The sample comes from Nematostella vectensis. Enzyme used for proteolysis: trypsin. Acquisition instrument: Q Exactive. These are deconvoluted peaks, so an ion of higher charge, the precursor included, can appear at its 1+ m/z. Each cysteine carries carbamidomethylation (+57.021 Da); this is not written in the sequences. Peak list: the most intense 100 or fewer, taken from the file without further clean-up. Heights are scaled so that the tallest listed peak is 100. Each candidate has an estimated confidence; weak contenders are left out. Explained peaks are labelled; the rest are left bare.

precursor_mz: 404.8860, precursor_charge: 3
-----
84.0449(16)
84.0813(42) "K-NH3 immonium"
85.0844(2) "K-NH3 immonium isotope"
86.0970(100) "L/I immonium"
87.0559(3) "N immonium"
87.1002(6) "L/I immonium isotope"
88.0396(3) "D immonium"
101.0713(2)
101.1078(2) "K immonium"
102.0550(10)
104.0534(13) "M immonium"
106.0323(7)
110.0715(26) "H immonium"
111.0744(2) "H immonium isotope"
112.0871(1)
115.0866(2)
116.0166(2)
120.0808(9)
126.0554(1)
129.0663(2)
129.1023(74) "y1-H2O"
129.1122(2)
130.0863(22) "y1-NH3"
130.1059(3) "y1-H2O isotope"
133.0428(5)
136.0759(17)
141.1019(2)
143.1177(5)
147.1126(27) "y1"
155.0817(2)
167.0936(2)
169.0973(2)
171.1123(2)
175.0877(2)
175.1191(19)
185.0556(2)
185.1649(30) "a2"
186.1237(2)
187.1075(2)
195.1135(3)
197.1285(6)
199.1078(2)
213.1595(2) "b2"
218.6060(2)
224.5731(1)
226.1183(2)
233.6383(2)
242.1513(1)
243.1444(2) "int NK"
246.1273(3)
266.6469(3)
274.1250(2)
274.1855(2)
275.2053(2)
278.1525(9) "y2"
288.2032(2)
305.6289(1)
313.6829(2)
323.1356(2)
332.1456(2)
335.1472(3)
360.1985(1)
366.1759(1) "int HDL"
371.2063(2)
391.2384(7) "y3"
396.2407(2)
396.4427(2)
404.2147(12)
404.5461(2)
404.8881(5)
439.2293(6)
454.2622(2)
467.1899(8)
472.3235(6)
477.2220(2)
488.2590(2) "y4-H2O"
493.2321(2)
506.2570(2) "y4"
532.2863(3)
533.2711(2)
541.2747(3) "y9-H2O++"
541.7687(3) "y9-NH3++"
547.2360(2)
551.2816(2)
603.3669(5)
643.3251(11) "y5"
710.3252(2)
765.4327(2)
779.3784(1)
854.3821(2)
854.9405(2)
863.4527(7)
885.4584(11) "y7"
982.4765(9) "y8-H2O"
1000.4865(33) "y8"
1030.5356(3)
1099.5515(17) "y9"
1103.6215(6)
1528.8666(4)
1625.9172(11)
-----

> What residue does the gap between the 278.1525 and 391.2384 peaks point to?
The two peaks differ by 113.0859; this matches leucine or isoleucine (L/I), residue mass 113.0841.

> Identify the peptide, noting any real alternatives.
LVDNKHDLMK - very strong

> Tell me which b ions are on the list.
b2.

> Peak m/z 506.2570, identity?
Assignment for m/z 506.2570: y4, i.e. the last 4 residues (DLMK), charge 1+.